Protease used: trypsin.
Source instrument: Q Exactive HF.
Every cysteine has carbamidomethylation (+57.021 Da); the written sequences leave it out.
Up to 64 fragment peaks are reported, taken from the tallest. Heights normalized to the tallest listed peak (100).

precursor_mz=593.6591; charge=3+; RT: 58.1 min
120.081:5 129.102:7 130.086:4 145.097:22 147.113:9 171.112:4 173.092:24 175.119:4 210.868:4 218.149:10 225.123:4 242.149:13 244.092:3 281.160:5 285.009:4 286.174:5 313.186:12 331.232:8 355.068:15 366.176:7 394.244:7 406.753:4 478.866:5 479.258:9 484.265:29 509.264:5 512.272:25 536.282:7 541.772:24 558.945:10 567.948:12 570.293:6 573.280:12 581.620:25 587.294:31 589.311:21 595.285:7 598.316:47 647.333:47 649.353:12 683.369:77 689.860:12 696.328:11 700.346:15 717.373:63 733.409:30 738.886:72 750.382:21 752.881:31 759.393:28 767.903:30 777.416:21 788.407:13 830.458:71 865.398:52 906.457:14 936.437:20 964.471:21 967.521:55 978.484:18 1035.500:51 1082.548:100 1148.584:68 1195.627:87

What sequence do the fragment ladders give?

With a charge of 3+, the precursor at m/z 593.6591 amounts to 1777.955 Da as a neutral molecule.

y series, read from the C-terminus, beginning at water plus a proton (19.018):
y1 147.113: +128.095 = K
y2 218.149: +71.036 = A
y3 331.232: +113.083 = L/I
y5 589.311: +258.079 = a mass that would fit E + E
y6 717.373: +128.062 = Q
y7 830.458: +113.085 = L/I
y8 967.521: +137.063 = H
y9 1082.548: +115.027 = D
y10 1195.627: +113.079 = L/I
Step from the final y ion to the whole peptide (MH+): 583.34 = a gap (residues unknown)

b series, read from the N-terminus, beginning at a proton (1.007):
b2 173.092: +172.085 = possibly A + T
b3 286.174: +113.082 = L/I

The complement of y 1195.627 lies 298.17 from b 286.174: a gap (residues unknown)

Together the steps give [gap 172.085]L[gap 298.17]LDHLQ[gap 258.079]LAK, with each open stretch written as its mass. Each L may be isoleucine.

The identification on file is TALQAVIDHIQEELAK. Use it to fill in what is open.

TA weighs 172.085, for the gap of 172.085.
QAV weighs 298.164, for the gap of 298.17.
EE weighs 258.085, for the gap of 258.079.
The whole peptide comes to 1777.957 Da, against 1777.955 measured.

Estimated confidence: confident, 99%
Fragment annotation: y1 at 147.11; y2 at 218.15; y3 at 331.23; y5 at 589.31; y6 at 717.37; y7 at 830.46; y8 at 967.52; y8^2 at 484.27; y9 at 1082.55; y9^2 at 541.77; y10 at 1195.63; y10^2 at 598.32; y12^2 at 683.37; b2 at 173.09; b3 at 286.17; y1-H2O at 129.10; y1-NH3 at 130.09; y6-NH3 at 700.35; y13-NH3^2 at 738.89; a2 at 145.10; internal-AV at 171.11; internal-LQ at 242.15; internal-ALQ at 313.19; internal-IDH at 366.18; internal-IDHI at 479.26